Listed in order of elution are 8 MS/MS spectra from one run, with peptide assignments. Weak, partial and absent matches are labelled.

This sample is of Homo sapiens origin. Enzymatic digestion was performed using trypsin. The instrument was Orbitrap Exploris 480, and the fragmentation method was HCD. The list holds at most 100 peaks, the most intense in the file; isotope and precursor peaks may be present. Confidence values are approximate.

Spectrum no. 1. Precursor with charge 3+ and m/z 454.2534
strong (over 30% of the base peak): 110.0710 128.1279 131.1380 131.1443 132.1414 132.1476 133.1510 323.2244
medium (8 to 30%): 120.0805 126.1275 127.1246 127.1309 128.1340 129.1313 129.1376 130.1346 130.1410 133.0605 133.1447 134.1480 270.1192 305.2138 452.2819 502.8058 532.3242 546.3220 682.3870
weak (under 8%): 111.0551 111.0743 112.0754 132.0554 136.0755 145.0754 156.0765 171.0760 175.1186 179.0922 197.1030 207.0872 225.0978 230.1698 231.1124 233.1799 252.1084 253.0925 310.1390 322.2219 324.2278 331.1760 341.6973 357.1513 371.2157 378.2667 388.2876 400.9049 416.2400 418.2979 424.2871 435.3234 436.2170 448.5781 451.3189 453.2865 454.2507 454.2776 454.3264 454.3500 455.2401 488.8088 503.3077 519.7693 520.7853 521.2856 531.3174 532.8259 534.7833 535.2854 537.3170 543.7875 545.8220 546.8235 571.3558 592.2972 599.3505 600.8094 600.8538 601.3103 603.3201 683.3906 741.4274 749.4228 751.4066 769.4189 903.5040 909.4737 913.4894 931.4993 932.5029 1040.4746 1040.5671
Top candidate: (+304.21)-FMVSTAVGSR at M+2
Confidence in the match: 60%
Observed mass: 1359.738 Da (M+2 peak)
Explained peaks:
ion	m/z
immonium F	120.0805
reporter ion	126.1275
reporter ion	127.1246
reporter ion	127.1309
reporter ion	128.1279
reporter ion	128.1340
reporter ion	129.1313
reporter ion	129.1376
reporter ion	130.1346
reporter ion	130.1410
reporter ion	131.1380
reporter ion	131.1443
reporter ion	132.1414
reporter ion	132.1476
reporter ion	133.1447
reporter ion	133.1510
reporter ion	134.1480
y1	175.1186
cleaved tag	305.2138
a1	424.2871
b1	452.2819
b1 M+1	453.2865
b3	682.3870
b3 M+1	683.3906
a4	741.4274
b4-H2O	751.4066
b4	769.4189
b7	1040.5671

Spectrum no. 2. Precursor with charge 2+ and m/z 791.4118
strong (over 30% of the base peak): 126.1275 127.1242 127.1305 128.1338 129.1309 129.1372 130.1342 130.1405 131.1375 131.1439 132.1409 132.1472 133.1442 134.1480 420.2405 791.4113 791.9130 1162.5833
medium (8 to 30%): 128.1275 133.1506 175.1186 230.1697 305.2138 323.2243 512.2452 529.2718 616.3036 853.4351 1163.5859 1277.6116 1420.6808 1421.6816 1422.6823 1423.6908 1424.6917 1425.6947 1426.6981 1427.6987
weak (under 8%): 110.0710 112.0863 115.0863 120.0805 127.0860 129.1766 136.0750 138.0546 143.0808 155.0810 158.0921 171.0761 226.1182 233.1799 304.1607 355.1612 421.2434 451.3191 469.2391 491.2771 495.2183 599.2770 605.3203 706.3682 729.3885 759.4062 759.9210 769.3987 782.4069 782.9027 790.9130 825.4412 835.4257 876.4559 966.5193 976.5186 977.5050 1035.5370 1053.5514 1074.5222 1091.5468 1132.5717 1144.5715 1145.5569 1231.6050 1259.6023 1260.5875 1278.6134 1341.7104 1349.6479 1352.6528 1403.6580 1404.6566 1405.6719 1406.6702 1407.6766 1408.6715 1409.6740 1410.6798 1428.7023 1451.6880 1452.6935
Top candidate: (+304.21)-N(+0.98)ANTFISPQQ(+0.98)R
Confidence in the match: 99%
PTMs: a TMTpro tag on the N-terminus, deamidation on N1 and deamidation on Q10
Observed mass: 1580.809 Da
Explained peaks:
ion	m/z
immonium R-NH3	112.0863
immonium F	120.0805
reporter ion	126.1275
reporter ion	127.1242
reporter ion	127.1305
reporter ion	128.1275
reporter ion	128.1338
reporter ion	129.1309
reporter ion	129.1372
reporter ion	130.1342
reporter ion	130.1405
reporter ion	131.1375
reporter ion	131.1439
reporter ion	132.1409
reporter ion	132.1472
reporter ion	133.1442
reporter ion	133.1506
reporter ion	134.1480
y1-NH3	158.0921
y1	175.1186
PQ internal	226.1182
y2	304.1607
cleaved tag	305.2138
PQQ(+0.98) internal	355.1612
b1	420.2405
b1 M+1	421.2434
b2	491.2771
y4-NH3	512.2452
y4	529.2718
y5-NH3	599.2770
b3	605.3203
y5	616.3036
b4	706.3682
y6	729.3885
precursor-H2O^2+	782.4069
precursor-H2O^2+ M+1	782.9027
precursor^2+	791.4113
precursor^2+ M+1	791.9130
a5	825.4412
b5-H2O	835.4257
b5	853.4351
y7	876.4559
b6	966.5193
y8	977.5050
b7-H2O	1035.5370
b7	1053.5514
y9-NH3	1074.5222
y9	1091.5468
y10-H2O	1144.5715
y10-NH3	1145.5569
y10	1162.5833
y10 M+1	1163.5859

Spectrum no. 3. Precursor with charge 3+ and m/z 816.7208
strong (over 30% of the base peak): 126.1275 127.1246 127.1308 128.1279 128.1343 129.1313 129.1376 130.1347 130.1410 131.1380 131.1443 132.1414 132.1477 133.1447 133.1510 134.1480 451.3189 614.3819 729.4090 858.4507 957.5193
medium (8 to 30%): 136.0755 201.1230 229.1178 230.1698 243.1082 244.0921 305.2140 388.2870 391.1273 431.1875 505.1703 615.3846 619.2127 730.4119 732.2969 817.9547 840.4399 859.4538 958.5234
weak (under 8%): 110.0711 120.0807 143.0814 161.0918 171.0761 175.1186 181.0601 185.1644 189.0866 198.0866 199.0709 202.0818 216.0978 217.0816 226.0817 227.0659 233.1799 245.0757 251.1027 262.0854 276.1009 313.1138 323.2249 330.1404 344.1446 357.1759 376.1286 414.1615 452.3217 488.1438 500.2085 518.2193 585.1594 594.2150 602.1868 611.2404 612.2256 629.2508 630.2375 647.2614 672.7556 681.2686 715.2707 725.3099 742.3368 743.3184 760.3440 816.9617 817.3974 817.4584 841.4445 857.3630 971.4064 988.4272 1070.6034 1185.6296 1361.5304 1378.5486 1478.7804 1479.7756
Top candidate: TSQNSELNNM(+15.99)QDLVEDYK(+304.21)
Confidence in the match: 99%
PTMs: oxidation on M10 and a TMTpro tag on K18
Observed mass: 2447.141 Da
Explained peaks:
ion	m/z
reporter ion	126.1275
reporter ion	127.1246
reporter ion	127.1308
reporter ion	128.1279
reporter ion	128.1343
reporter ion	129.1313
reporter ion	129.1376
reporter ion	130.1347
reporter ion	130.1410
reporter ion	131.1380
reporter ion	131.1443
reporter ion	132.1414
reporter ion	132.1477
reporter ion	133.1447
reporter ion	133.1510
reporter ion	134.1480
immonium Y	136.0755
a2	161.0918
b2-H2O	171.0761
b2	189.0866
SQ-H2O internal	198.0866
SE-H2O internal	199.0709
DL-CO internal	201.1230
NS internal	202.0818
SQ internal	216.0978
SE internal	217.0816
ED-H2O internal	227.0659
DL internal	229.1178
QN internal	243.1082
QD internal	244.0921
ED internal	245.0757
NM(+15.99) internal	262.0854
M(+15.99)Q internal	276.1009
cleaved tag	305.2140
SQN internal	330.1404
VED internal	344.1446
ELN internal	357.1759
NNM(+15.99) internal	376.1286
M(+15.99)QD internal	391.1273
b4-NH3	414.1615
b4	431.1875
y1	451.3189
y1 M+1	452.3217
b5-H2O	500.2085
NM(+15.99)QD internal	505.1703
b5	518.2193
y2	614.3819
y2 M+1	615.3846
b6-H2O	629.2508
b6-NH3	630.2375
b6	647.2614
y3	729.4090
y3 M+1	730.4119
b7-H2O	742.3368
b7-NH3	743.3184
b7	760.3440
y4-H2O	840.4399
y4-H2O M+1	841.4445
b8-NH3	857.3630
y4	858.4507
y4 M+1	859.4538
y5	957.5193
y5 M+1	958.5234
b9-NH3	971.4064
b9	988.4272
y6	1070.6034
y7	1185.6296
b12-NH3	1361.5304
b12	1378.5486

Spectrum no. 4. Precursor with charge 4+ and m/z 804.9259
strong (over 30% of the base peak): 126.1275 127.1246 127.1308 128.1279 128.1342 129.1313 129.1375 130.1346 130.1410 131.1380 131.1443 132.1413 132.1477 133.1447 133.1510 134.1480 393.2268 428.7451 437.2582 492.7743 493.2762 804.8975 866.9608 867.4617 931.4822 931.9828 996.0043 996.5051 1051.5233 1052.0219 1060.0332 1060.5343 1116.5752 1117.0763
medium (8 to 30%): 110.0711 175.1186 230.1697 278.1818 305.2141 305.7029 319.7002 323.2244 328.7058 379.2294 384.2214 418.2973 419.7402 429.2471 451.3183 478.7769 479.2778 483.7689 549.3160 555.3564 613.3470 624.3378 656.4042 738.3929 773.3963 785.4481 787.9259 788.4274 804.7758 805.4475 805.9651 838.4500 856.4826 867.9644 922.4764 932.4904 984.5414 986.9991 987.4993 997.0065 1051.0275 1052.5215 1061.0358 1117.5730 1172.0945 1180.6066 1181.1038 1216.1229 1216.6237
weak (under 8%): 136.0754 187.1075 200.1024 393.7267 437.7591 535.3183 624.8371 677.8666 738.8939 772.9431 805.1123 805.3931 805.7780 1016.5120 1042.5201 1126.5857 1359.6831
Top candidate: (+304.21)-LHTEAQIQEEGTVVELTGRQSSEITR at M+1
Confidence in the match: 99%
PTMs: a TMTpro tag on the N-terminus
Observed mass: 3215.674 Da (M+1 peak)
Explained peaks:
ion	m/z
immonium H	110.0711
reporter ion	126.1275
reporter ion	127.1246
reporter ion	127.1308
reporter ion	128.1279
reporter ion	128.1342
reporter ion	129.1313
reporter ion	129.1375
reporter ion	130.1346
reporter ion	130.1410
reporter ion	131.1380
reporter ion	131.1443
reporter ion	132.1413
reporter ion	132.1477
reporter ion	133.1447
reporter ion	133.1510
reporter ion	134.1480
y1	175.1186
AQ internal	200.1024
b2^2+	278.1818
cleaved tag	305.2141
b3-H2O^2+	319.7002
b3^2+	328.7058
b4-H2O^2+	384.2214
b4^2+	393.2268
b4^2+ M+1	393.7267
b1	418.2973
b5-H2O^2+	419.7402
b5^2+	428.7451
b5^2+ M+1	429.2471
b6-H2O^2+	483.7689
b6^2+	492.7743
b6^2+ M+1	493.2762
b7^2+	549.3160
b2	555.3564
b8^2+	613.3470
y11^2+	624.3378
y11^2+ M+1	624.8371
b3	656.4042
b9^2+	677.8666
y13^2+	738.3929
y13^2+ M+1	738.8939
b4	785.4481
y14^2+	787.9259
y14^2+ M+1	788.4274
y15^2+	838.4500
b5	856.4826
y16^2+	866.9608
y16^2+ M+1	867.4617
y16^2+ M+2	867.9644
y17-H2O^2+	922.4764
y17^2+	931.4822
y17^2+ M+1	931.9828
y17^2+ M+2	932.4904
b6	984.5414
y18-H2O^2+	986.9991
y18-H2O^2+ M+1	987.4993
y18^2+	996.0043
y18^2+ M+1	996.5051
y18^2+ M+2	997.0065
y9-NH3	1016.5120
y19-H2O^2+	1051.0275
y19-NH3^2+	1051.5233
y19-NH3^2+ M+1	1052.0219
y19-NH3^2+ M+2	1052.5215
y19^2+	1060.0332
y19^2+ M+1	1060.5343
y19^2+ M+2	1061.0358
y20^2+	1116.5752
y20^2+ M+1	1117.0763
y20^2+ M+2	1117.5730
y21-NH3^2+	1172.0945
y21^2+	1180.6066
y21^2+ M+1	1181.1038
y22^2+	1216.1229
y22^2+ M+1	1216.6237
y12-NH3	1359.6831

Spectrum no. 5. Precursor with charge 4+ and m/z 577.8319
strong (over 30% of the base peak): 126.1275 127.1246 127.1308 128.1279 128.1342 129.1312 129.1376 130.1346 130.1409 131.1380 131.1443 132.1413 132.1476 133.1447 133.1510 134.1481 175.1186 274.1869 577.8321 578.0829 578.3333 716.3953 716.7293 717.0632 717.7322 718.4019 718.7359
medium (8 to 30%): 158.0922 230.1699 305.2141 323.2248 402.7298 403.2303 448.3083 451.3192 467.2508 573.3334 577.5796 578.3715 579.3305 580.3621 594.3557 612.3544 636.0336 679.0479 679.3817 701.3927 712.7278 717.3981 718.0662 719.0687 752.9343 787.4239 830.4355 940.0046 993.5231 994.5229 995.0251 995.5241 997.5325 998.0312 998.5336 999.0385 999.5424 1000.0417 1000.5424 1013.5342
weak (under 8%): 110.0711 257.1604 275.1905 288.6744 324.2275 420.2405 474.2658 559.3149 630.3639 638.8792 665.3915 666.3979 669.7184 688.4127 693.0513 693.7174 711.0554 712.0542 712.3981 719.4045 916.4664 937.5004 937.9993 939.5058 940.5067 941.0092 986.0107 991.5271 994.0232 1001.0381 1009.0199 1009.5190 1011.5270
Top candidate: (+304.21)-DRLDEVK(+304.21)E(+14.02)QVAEVR
Confidence in the match: 80%
Observed mass: 2307.298 Da
Explained peaks:
ion	m/z
reporter ion	126.1275
reporter ion	127.1246
reporter ion	127.1308
reporter ion	128.1279
reporter ion	128.1342
reporter ion	129.1312
reporter ion	129.1376
reporter ion	130.1346
reporter ion	130.1409
reporter ion	131.1380
reporter ion	131.1443
reporter ion	132.1413
reporter ion	132.1476
reporter ion	133.1447
reporter ion	133.1510
reporter ion	134.1481
y1-NH3	158.0922
y1	175.1186
y2-NH3	257.1604
y2	274.1869
y2 M+1	275.1905
b2^2+	288.6744
cleaved tag	305.2141
b4^2+	402.7298
b4^2+ M+1	403.2303
b1	420.2405
b5^2+	467.2508
y4	474.2658
b2-NH3	559.3149
y5	573.3334
precursor^4+	577.8321
precursor^4+ M+1	578.0829
precursor^4+ M+2	578.3333
b10^3+	612.3544
y13^3+	630.3639
b11^3+	636.0336
y8^2+	638.8792
b12^3+	679.0479
b12^3+ M+1	679.3817
y9^2+	688.4127
y6	701.3927
y10^2+	752.9343
b4-NH3	787.4239
b5-NH3	916.4664

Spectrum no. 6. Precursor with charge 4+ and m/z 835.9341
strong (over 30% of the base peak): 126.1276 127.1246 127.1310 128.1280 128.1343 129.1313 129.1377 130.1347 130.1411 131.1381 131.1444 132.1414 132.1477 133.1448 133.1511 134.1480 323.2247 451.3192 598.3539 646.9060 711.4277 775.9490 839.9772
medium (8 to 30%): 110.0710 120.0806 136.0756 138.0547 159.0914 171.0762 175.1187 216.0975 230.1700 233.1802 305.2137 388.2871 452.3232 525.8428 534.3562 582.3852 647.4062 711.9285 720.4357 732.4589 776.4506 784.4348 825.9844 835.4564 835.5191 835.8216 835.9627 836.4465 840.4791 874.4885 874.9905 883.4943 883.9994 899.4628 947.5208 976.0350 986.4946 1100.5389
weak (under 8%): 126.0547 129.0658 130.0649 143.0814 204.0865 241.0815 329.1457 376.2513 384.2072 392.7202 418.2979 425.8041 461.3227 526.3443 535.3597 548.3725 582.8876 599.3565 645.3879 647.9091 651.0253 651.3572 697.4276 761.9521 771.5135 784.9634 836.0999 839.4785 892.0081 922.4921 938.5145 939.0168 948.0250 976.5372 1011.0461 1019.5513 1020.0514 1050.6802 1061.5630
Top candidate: (+304.21)-K(+304.21)IAELEEEQSQGSTTNSDWM(+15.99)K(+304.21) at M+1
Confidence in the match: 99%
PTMs: a TMTpro tag on the N-terminus, a TMTpro tag on K1, oxidation on M20 and a TMTpro tag on K21
Observed mass: 3339.707 Da (M+1 peak)
Explained peaks:
ion	m/z
reporter ion	126.1276
reporter ion	127.1246
reporter ion	127.1310
reporter ion	128.1280
reporter ion	128.1343
reporter ion	129.1313
reporter ion	129.1377
reporter ion	130.1347
reporter ion	130.1411
reporter ion	131.1381
reporter ion	131.1444
reporter ion	132.1414
reporter ion	132.1477
reporter ion	133.1448
reporter ion	133.1511
reporter ion	134.1480
immonium W	159.0914
QS internal	216.0975
cleaved tag	305.2137
y3-NH3^2+	384.2072
y3^2+	392.7202
b2^2+	425.8041
y1	451.3192
y1 M+1	452.3232
b3^2+	461.3227
b4^2+	525.8428
b4^2+ M+1	526.3443
y2-CH4SO	534.3562
y2-CH4SO M+1	535.3597
b5^2+	582.3852
b5^2+ M+1	582.8876
y2	598.3539
y2 M+1	599.3565
b6^2+	646.9060
b6^2+ M+1	647.4062
b6^2+ M+2	647.9091
b7^2+	711.4277
b7^2+ M+1	711.9285
y3-CH4SO	720.4357
b8^2+	775.9490
b8^2+ M+1	776.4506
y3	784.4348
b9^2+	839.9772
b9^2+ M+1	840.4791
b10-H2O^2+	874.4885
b10-H2O^2+ M+1	874.9905
b10^2+	883.4943
b10^2+ M+1	883.9994
y4	899.4628
y5-CH4SO	922.4921
b11-H2O^2+	938.5145
b11-H2O^2+ M+1	939.0168
b11^2+	947.5208
b11^2+ M+1	948.0250
b12^2+	976.0350
b12^2+ M+1	976.5372
y5	986.4946
b13-NH3^2+	1011.0461
b13^2+	1019.5513
b13^2+ M+1	1020.0514
b4	1050.6802
b14-NH3^2+	1061.5630
y6	1100.5389

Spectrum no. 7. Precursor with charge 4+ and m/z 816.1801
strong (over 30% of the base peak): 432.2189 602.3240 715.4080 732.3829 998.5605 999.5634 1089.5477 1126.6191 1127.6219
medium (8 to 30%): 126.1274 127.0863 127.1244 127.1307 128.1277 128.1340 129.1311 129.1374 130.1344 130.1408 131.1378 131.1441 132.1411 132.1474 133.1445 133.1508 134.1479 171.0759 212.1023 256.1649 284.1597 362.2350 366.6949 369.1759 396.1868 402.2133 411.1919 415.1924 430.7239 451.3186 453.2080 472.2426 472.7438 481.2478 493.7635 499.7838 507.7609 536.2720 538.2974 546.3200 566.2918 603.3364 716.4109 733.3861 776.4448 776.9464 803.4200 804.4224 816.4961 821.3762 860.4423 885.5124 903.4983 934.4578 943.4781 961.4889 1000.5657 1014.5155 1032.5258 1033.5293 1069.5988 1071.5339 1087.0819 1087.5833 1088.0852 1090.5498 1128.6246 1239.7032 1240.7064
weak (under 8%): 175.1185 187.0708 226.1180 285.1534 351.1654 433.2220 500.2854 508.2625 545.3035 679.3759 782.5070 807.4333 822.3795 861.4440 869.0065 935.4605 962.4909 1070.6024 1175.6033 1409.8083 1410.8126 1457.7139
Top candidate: (+304.21)-GPSGEAGTAGPP(+15.99)GTP(+15.99)GPQGLLGAP(+15.99)GILGLP(+15.99)GSR
Confidence in the match: 65%
Observed mass: 3260.691 Da
Explained peaks:
ion	m/z
reporter ion	126.1274
reporter ion	127.1244
reporter ion	127.1307
reporter ion	128.1277
reporter ion	128.1340
reporter ion	129.1311
reporter ion	129.1374
reporter ion	130.1344
reporter ion	130.1408
reporter ion	131.1378
reporter ion	131.1441
reporter ion	132.1411
reporter ion	132.1474
reporter ion	133.1445
reporter ion	133.1508
reporter ion	134.1479
P(+15.99)G internal	171.0759
y1	175.1185
GE internal	187.0708
PQ internal	226.1180
P(+15.99)GI internal	284.1597
b1	362.2350
PP(+15.99)GT internal	369.1759
P(+15.99)GPQ internal	396.1868
y4-NH3	415.1924
y4	432.2189
y4 M+1	433.2220
P(+15.99)GPQG internal	453.2080
y10^2+	499.7838
y10^2+ M+1	500.2854
y5	545.3035
b3	546.3200
P(+15.99)GPQGL internal	566.2918
y6	602.3240
b4	603.3364
y7	715.4080
y7 M+1	716.4109
b5	732.3829
b5 M+1	733.3861
b6	803.4200
b6 M+1	804.4224
b7	860.4423
b7 M+1	861.4440
y9	885.5124
b8-H2O	943.4781
b8	961.4889
b8 M+1	962.4909
y10	998.5605
y10 M+1	999.5634
y10 M+2	1000.5657
b9-H2O	1014.5155
b9	1032.5258
b9 M+1	1033.5293
y11	1069.5988
y11 M+1	1070.6024
b10-H2O	1071.5339
y23^2+	1087.0819
y23^2+ M+1	1087.5833
y23^2+ M+2	1088.0852
b10	1089.5477
b10 M+1	1090.5498
y12	1126.6191
y12 M+1	1127.6219
y12 M+2	1128.6246
y13	1239.7032
y13 M+1	1240.7064
y15	1409.8083
y15 M+1	1410.8126
b14	1457.7139

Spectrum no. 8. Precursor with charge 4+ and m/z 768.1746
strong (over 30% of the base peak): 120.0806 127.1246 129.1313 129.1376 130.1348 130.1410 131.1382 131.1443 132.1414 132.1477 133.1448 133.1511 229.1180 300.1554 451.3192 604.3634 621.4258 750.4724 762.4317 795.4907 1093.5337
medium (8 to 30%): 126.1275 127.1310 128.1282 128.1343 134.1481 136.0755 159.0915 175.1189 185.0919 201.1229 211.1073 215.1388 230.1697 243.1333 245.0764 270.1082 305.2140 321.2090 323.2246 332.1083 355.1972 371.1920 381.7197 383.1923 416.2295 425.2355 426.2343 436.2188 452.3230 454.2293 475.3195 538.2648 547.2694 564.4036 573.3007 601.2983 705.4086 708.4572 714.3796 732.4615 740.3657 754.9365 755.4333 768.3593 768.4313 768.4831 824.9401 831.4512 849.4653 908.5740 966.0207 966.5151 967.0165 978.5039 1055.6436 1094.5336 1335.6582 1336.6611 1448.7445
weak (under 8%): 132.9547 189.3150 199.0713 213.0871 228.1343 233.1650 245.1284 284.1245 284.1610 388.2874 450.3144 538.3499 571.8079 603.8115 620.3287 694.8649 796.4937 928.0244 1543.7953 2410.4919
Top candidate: (+304.21)-GIETGSEDLEILPN(+0.98)GLAFISSGLK(+304.21)
Confidence in the match: 90%
PTMs: a TMTpro tag on the N-terminus, deamidation on N14 and a TMTpro tag on K24
Observed mass: 3068.669 Da
Explained peaks:
ion	m/z
immonium F	120.0806
reporter ion	126.1275
reporter ion	127.1246
reporter ion	127.1310
reporter ion	128.1282
reporter ion	128.1343
reporter ion	129.1313
reporter ion	129.1376
reporter ion	130.1348
reporter ion	130.1410
reporter ion	131.1382
reporter ion	131.1443
reporter ion	132.1414
reporter ion	132.1477
reporter ion	133.1448
reporter ion	133.1511
reporter ion	134.1481
PN(+0.98)-CO internal	185.0919
IS internal	201.1229
PN(+0.98) internal	213.0871
IE-CO internal	215.1388
DL internal	229.1180
IE internal	243.1333
ED internal	245.0764
PN(+0.98)G internal	270.1082
cleaved tag	305.2140
SED internal	332.1083
LPN(+0.98)G internal	383.1923
y1	451.3192
y1 M+1	452.3230
PN(+0.98)GLA internal	454.2293
b2	475.3195
y2	564.4036
PN(+0.98)GLAF internal	601.2983
b3	604.3634
y3	621.4258
b4	705.4086
y4	708.4572
y12^2+	754.9365
y12^2+ M+1	755.4333
b5	762.4317
y5	795.4907
y5 M+1	796.4937
b6-H2O	831.4512
b6	849.4653
y6	908.5740
b7	978.5039
y7	1055.6436
b8	1093.5337
b8 M+1	1094.5336
b10	1335.6582
b10 M+1	1336.6611
b11	1448.7445